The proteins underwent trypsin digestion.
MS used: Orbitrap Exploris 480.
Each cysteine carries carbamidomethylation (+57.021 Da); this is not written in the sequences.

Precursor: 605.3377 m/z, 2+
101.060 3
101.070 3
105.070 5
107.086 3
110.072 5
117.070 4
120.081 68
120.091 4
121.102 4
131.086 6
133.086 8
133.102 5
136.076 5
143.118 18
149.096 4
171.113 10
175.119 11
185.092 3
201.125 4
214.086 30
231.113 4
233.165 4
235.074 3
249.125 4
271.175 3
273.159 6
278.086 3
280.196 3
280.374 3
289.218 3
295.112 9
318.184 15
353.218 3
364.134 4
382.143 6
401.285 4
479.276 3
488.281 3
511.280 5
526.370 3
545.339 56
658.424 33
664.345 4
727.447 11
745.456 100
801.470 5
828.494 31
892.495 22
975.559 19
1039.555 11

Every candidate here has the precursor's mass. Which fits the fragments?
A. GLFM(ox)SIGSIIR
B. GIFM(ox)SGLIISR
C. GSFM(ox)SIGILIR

GLFM(ox)SIGSIIR (A). The number of matched b and y ions is 9 for A, 7 for B and 2 for C.

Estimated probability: 99%
Peak annotations: 120.081 is imm(F), 143.118 is a2, 171.113 is b2, 175.119 is y1, 201.125 is internal SI, 235.074 is internal M(ox)S, 271.175 is y2-NH3, 295.112 is internal FM(ox), 318.184 is b3, 364.134 is internal FM(ox)S-H2O, 382.143 is internal FM(ox)S, 401.285 is y3, 511.280 is y9-H2O²⁺, 545.339 is y5, 658.424 is y6, 727.447 is y7-H2O, 745.456 is y7, 828.494 is y8-CH4SO, 892.495 is y8, 975.559 is y9-CH4SO, 1039.555 is y9